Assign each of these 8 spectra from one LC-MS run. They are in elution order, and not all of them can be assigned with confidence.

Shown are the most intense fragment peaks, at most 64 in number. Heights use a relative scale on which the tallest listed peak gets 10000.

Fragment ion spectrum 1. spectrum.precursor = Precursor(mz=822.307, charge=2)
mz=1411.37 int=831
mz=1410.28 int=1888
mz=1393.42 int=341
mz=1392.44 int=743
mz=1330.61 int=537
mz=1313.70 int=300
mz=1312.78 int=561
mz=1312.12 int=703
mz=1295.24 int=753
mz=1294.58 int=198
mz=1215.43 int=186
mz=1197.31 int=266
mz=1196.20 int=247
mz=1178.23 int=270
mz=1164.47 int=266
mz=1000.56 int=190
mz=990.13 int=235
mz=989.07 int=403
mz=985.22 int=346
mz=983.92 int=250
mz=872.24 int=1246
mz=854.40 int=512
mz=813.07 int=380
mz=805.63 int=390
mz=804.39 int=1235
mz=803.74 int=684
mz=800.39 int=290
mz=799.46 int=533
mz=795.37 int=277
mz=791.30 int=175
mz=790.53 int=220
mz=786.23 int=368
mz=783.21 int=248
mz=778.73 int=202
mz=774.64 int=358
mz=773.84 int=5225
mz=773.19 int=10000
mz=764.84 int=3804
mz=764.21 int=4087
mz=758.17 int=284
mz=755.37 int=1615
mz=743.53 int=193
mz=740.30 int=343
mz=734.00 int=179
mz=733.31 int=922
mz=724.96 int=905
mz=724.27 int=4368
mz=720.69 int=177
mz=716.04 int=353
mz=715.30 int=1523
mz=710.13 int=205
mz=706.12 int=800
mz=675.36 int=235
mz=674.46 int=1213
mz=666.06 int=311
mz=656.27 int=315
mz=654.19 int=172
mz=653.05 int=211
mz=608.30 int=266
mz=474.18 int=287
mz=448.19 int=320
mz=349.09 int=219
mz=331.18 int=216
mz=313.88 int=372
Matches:
1. [-17.0265]-QRS[+79.9663]HSGSS[+79.9663]PEVDSK, probability 60%
2. [-17.0265]-QRSHS[+79.9663]GSS[+79.9663]PEVDSK, probability 35%
Fragment assignments (top candidate): y3-H2O (331.18); y3 (349.09); y4 (448.19); b4-H3PO4 (474.18); y6-H2O (656.27); y6 (674.46); y6 isotope (675.36); b6 (716.04); y7-H3PO4 (743.53); precursor-H3PO4 2+ (773.19); b7-NH3 (786.23); b8-H3PO4 (872.24); y9 (985.22); b10-H2O (1178.23); b10 (1196.20); b11-H3PO4 (1197.31); b11 (1295.24); b12-H2O (1392.44); b12 (1410.28); b12 isotope (1411.37)

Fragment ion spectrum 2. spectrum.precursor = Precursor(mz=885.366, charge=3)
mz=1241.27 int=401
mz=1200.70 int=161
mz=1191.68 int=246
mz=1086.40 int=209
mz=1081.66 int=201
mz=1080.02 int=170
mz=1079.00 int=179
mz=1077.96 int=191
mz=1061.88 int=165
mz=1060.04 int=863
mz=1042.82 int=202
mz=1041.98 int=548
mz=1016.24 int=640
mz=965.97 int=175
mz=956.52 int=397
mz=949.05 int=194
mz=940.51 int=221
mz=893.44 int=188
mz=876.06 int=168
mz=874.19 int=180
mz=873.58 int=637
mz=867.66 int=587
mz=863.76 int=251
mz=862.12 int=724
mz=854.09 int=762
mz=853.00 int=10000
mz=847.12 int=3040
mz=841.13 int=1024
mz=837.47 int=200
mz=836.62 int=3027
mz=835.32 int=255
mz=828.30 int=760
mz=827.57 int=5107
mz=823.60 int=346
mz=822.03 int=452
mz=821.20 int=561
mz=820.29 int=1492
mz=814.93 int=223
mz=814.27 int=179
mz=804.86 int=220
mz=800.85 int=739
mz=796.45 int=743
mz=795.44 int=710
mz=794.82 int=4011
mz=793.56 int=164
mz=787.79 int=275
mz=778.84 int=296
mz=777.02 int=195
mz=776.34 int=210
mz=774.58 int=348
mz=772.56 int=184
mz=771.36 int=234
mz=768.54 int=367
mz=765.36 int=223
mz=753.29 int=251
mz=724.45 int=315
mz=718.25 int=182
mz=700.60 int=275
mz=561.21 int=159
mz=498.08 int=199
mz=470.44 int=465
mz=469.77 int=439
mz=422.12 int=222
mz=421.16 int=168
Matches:
1. SS[+79.9663]PGGASTGS[+79.9663]PGPGSQEDVGGRAPPER, probability 60%
2. S[+79.9663]SPGGASTGS[+79.9663]PGPGSQEDVGGRAPPER, probability 20%
3. other, probability 20%
Fragment assignments (top candidate): y15 2+ (776.34); y16 2+ (804.86); precursor-H3PO4 3+ (853.00); y20 2+ (1016.24)

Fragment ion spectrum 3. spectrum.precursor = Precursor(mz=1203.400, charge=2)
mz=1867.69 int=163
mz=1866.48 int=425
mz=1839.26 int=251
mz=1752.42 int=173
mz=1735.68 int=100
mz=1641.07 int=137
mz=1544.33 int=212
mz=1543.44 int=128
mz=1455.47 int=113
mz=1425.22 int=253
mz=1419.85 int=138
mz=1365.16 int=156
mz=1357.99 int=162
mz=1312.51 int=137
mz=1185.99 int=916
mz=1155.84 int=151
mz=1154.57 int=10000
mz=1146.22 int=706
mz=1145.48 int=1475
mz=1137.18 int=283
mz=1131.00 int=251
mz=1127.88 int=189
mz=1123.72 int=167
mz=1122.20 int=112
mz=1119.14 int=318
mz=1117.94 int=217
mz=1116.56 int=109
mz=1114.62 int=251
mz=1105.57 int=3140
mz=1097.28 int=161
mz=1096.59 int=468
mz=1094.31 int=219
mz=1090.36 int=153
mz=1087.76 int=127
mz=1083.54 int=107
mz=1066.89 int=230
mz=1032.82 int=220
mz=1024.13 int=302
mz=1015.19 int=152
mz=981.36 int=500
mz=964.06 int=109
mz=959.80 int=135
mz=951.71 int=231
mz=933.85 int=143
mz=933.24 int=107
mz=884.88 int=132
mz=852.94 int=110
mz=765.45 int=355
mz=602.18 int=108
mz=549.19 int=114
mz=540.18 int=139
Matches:
1. TC[+57.0215]YDS[+79.9663]EDS[+79.9663]GHLTDSEC[+57.0215]NQK, probability 90%
Fragment assignments: y8 (981.36); y17-H3PO4 2+ (1024.13); y9 (1094.31); b8 (1117.94); precursor-H3PO4 2+ (1154.57); b11 (1425.22); b13-H3PO4 (1543.44); b15-H2O (1839.26); y15 (1866.48)

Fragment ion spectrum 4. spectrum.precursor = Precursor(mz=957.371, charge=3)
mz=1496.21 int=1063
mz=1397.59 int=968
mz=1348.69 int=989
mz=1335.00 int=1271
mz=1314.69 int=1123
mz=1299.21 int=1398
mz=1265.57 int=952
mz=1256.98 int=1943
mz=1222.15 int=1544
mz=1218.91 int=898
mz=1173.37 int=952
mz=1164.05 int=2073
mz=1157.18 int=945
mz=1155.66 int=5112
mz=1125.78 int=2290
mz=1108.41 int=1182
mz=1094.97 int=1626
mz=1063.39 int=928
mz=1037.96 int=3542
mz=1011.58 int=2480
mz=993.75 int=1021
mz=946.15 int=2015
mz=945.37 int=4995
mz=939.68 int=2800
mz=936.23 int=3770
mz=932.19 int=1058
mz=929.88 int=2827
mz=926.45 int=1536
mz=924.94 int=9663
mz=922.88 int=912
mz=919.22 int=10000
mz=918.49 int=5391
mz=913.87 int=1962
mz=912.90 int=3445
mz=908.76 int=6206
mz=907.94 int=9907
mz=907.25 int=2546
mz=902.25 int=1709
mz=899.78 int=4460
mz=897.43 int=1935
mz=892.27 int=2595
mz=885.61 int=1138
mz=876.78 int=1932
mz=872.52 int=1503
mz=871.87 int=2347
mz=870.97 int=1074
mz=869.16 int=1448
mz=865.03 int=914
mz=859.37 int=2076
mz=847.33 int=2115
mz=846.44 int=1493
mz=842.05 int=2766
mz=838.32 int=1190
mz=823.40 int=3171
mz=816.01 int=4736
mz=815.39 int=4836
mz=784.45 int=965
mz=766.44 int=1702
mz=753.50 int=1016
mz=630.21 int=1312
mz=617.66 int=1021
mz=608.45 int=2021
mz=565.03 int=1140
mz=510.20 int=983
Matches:
1. NGAGQS[+79.9663]SDSEDLPAMDSSSNC[+57.0215]T[+79.9663]PVKR, probability 25%
2. NGAGQSS[+79.9663]DSEDLPAMDSSSNC[+57.0215]T[+79.9663]PVKR, probability 15%
3. NGAGQS[+79.9663]SDSEDLPAMDS[+79.9663]SSNC[+57.0215]TPVKR, probability 10%
4. NGAGQS[+79.9663]SDSEDLPAMDSS[+79.9663]SNC[+57.0215]TPVKR, probability 10%
5. other, probability 40%
Fragment assignments (top candidate): y10 2+ (608.45); y14 2+ (815.39); y15 2+ or b17 2+ (871.87); y23 3+ (876.78); precursor-H3PO4 3+ (924.94); y16 2+ (929.88); y19 2+ (1094.97); y21 2+ (1222.15); y23-H3PO4 2+ (1265.57); y23 2+ (1314.69); b25 2+ (1348.69)

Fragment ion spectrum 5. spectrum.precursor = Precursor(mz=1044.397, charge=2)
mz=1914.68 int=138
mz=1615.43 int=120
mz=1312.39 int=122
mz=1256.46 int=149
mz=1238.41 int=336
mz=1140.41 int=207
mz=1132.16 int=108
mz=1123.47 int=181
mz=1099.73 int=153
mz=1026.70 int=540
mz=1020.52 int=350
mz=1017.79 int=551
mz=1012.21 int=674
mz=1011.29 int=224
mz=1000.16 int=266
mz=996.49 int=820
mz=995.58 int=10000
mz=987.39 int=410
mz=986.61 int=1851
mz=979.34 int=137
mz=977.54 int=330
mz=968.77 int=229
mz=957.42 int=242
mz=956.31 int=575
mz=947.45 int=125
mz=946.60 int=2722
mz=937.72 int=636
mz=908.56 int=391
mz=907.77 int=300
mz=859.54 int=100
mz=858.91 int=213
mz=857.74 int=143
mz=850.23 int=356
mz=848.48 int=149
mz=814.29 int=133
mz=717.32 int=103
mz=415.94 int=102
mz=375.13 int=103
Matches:
1. SSVTSC[+57.0215]LDS[+79.9663]DS[+79.9663]EDELKR, probability 85%
2. other, probability 15%
Fragment assignments: b4 (375.13); b7-H2O (717.32); b8 (850.23); y14-H3PO4 2+ (858.91); y14 2+ (907.77); y7 (956.31); precursor-H3PO4 2+ (995.58); y9-H3PO4 (1140.41); y9 (1238.41)

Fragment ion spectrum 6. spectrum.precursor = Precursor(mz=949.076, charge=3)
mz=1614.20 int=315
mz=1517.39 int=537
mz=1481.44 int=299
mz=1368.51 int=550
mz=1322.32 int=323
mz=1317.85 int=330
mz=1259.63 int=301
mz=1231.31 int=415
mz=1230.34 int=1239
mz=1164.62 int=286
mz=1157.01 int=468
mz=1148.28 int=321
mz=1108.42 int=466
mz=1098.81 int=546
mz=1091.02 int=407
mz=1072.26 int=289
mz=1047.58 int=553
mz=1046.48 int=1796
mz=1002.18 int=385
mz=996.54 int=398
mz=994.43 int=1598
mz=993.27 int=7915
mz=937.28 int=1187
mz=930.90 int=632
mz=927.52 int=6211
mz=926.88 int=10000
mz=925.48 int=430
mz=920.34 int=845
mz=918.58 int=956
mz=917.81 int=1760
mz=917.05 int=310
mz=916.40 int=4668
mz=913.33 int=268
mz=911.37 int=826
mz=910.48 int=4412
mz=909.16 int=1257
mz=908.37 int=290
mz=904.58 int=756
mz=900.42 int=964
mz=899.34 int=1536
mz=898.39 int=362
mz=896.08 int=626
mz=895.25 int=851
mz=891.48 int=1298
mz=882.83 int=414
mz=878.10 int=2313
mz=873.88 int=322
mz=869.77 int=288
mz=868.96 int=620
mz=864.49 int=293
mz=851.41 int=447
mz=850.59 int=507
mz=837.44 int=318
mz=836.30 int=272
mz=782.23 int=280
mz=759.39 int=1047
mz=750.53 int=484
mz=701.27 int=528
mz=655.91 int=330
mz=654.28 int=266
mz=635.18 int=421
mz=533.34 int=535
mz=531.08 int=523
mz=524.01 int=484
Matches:
1. GGPPSHPS[+79.9663]PVPPSSSS[+79.9663]PSPLGGSTLC[+57.0215]GGK, probability 45%
2. GGPPSHPS[+79.9663]PVPPSS[+79.9663]SSPSPLGGSTLC[+57.0215]GGK, probability 10%
3. GGPPSHPS[+79.9663]PVPPSSS[+79.9663]SPSPLGGSTLC[+57.0215]GGK, probability 10%
4. GGPPSHPS[+79.9663]PVPPS[+79.9663]SSSPSPLGGSTLC[+57.0215]GGK, probability 10%
5. other, probability 25%
Fragment assignments (top candidate): y6 (635.18); b16-H3PO4 2+ (759.39); y9 (836.30); y19-H3PO4 2+ or y18 2+ (878.10); b18-H2O 2+ (891.48); b10-H3PO4 (895.25); b10-H3PO4 isotope (896.08); precursor-H3PO4 3+ (916.40); y19-H2O 2+ (917.81); y19 2+ (926.88); b10 (993.27); b10 isotope (994.43); y11 (1046.48); y11 isotope (1047.58); b11-H2O (1072.26); y13 (1230.34); y13 isotope (1231.31); b16-H3PO4 (1517.39)

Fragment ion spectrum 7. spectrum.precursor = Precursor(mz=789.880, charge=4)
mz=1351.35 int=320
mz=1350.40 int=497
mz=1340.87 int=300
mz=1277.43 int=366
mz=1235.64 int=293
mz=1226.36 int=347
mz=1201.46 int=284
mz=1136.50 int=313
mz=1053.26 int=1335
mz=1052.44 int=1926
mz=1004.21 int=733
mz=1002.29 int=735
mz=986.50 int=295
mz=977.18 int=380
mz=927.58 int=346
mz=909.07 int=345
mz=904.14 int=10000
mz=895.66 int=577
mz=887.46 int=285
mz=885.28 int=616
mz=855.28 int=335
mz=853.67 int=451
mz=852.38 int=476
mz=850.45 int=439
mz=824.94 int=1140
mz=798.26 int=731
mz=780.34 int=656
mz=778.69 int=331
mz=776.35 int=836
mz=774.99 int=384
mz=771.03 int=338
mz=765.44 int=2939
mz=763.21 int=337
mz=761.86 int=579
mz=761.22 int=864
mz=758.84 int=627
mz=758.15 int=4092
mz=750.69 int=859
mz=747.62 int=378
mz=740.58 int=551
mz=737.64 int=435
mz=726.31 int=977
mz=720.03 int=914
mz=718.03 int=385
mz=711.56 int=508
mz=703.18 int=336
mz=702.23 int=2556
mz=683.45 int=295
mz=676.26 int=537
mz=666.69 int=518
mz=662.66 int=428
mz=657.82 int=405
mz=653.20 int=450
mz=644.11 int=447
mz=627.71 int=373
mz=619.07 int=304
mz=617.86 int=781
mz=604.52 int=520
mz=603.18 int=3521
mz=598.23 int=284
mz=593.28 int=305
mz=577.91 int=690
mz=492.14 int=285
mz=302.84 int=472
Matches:
1. TVS[+79.9663]ETSLSPAPSLPEAAQRPEEPVPEAMR, probability 50%
2. T[+79.9663]VSETSLSPAPSLPEAAQRPEEPVPEAMR, probability 20%
3. TVSET[+79.9663]SLSPAPSLPEAAQRPEEPVPEAMR, probability 15%
4. TVSETS[+79.9663]LSPAPSLPEAAQRPEEPVPEAMR, probability 5%
Fragment assignments (top candidate): b5 (598.23); y5 (603.18); y6 (702.23); y6 isotope (703.18); y21 3+ (758.15); precursor-H3PO4 4+ (765.44); b7 (798.26); y15 2+ (855.28); b8 (885.28); y16 2+ (904.14); b11-H3PO4 or y19 2+ (1052.44)

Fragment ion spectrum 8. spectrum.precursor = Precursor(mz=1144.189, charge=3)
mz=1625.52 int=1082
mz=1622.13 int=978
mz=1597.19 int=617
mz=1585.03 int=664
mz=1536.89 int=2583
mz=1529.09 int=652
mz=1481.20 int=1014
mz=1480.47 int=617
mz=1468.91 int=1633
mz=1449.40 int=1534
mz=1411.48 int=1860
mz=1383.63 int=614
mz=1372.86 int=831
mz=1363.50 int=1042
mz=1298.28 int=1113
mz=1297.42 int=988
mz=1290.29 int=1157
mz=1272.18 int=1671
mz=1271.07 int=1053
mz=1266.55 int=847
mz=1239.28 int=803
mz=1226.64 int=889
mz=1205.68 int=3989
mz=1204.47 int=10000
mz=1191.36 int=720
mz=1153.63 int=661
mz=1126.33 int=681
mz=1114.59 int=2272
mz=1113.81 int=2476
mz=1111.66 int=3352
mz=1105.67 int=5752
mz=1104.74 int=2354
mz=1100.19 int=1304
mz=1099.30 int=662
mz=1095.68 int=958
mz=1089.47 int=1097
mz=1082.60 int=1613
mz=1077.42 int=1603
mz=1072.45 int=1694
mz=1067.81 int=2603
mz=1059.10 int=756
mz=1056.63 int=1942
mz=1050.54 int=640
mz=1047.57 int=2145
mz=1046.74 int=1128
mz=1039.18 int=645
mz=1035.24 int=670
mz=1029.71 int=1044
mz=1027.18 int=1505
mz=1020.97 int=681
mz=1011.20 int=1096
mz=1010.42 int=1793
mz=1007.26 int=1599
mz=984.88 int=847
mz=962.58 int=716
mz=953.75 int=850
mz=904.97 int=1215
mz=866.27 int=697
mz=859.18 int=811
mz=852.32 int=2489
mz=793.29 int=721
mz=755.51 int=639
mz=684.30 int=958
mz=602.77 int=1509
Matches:
1. TSSDS[+79.9663]ALHTSVMNPNPQDTYPGPTPPSVLPSR, probability 30%
2. TSSDSALHTS[+79.9663]VMNPNPQDTYPGPTPPSVLPSR, probability 20%
3. TS[+79.9663]SDSALHTSVMNPNPQDTYPGPTPPSVLPSR, probability 15%
4. TSS[+79.9663]DSALHTSVMNPNPQDTYPGPTPPSVLPSR, probability 15%
5. other, probability 20%
Fragment assignments (top candidate): y12 2+ (602.77); y13 2+ (684.30); y7 (755.51); y8 (852.32); y17 2+ (904.97); y19 2+ (1010.42); y10 (1050.54); y20 2+ (1067.81); y11-H2O (1089.47); precursor-H3PO4 3+ (1111.66); b20 2+ or b21-H3PO4 2+ (1113.81); b21-H2O 2+ (1153.63); b22 2+ (1191.36); y12 (1204.47); b24 2+ (1290.29); b12 (1297.42); b13 (1411.48); y14 (1468.91); y29-H3PO4 2+ (1529.09); b29 2+ (1536.89); b30 2+ (1585.03); y30 2+ (1622.13)

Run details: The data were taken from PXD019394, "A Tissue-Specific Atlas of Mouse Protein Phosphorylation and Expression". The sample derives from Mus musculus. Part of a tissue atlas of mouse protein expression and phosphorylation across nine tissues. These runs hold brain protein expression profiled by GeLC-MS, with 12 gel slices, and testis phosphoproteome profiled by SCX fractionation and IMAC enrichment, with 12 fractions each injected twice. Recorded for this sample: run type: fraction series; material: testis; extract: phosphopeptides, SCX-IMAC enrichment; fraction: 5. The protease here was trypsin. MS2 spectra: CID, acquired on LTQ Orbitrap. Fragments were measured at unit resolution, so match them within 0.5 m/z.